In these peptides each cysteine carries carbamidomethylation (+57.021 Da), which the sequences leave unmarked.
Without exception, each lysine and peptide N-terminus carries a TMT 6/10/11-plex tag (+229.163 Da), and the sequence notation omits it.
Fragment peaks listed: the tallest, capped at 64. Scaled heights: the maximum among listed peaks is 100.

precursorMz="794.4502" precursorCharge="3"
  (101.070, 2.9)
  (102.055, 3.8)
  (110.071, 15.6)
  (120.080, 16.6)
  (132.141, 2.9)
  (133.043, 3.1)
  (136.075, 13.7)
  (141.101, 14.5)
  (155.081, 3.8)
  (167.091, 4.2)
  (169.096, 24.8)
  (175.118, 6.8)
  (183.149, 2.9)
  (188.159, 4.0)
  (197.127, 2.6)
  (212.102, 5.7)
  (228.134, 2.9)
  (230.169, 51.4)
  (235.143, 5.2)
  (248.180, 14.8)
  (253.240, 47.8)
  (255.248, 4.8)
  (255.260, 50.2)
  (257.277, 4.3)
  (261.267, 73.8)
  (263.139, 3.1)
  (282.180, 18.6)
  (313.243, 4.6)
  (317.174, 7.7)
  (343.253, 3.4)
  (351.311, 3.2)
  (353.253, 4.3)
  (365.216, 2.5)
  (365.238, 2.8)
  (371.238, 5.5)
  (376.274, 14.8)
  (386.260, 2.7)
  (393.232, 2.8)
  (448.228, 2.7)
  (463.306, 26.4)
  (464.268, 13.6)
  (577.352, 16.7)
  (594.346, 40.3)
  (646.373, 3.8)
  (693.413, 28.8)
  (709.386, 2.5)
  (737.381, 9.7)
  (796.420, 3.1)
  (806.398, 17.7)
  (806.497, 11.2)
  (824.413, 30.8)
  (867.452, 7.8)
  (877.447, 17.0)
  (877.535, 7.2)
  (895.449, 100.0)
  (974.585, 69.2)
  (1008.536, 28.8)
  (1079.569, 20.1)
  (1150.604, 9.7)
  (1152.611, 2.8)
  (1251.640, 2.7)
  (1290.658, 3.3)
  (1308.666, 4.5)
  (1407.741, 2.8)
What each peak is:
- 376.274: y1 +K
- 463.306: y2 +S
- 594.346: y3 +M
- 693.413: y4 +V
- 806.497: y5 +L
- 877.535: y6 +A
- 974.585: y7 +P
- 393.232: b1 +Y
- 464.268: b2 +A
- 577.352: b3 +I
- 737.381: b4 +C
- 824.413: b5 +S
- 895.449: b6 +A
- 1008.536: b7 +I
- 1079.569: b8 +A
- 1150.604: b9 +A
- 1308.666: b11 +TG
- 1407.741: b12 +V
- 806.398: b5-18
- 877.447: b6-18
- 1290.658: b11-18
- 365.238: a1
- 709.386: a4
- 796.420: a5
- 867.452: a6
- 141.101: int(PA-28)
- 169.096: int(PA)
- 197.127: int(VP)
- 282.180: int(PAL)
- 133.043: C(cam) immonium
- 136.075: Y immonium
- 230.169: cleaved tag
First choice: YAICSAIAATGVPALVMSK
Confidence: 0.99
Modified residues: only the fixed ones
Chemical formula: C101[13C]8H183N23[15N]2O29S2
Mass error: +1.0 ppm
Observed mass: 2380.329 Da
Order not fixed by the main ion series: T10-G11

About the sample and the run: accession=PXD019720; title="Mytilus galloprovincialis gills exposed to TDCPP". Species: Mytilus galloprovincialis. The sample: run type: fraction series; material: gills; mixed conditions: control, solvent control (acetone) and TDCPP 10 µg/L at 7 and 28 days; extract: high pH reversed-phase peptide fraction; fraction: fraction 8. The digest was prepared with trypsin. Run on LTQ Orbitrap Elite.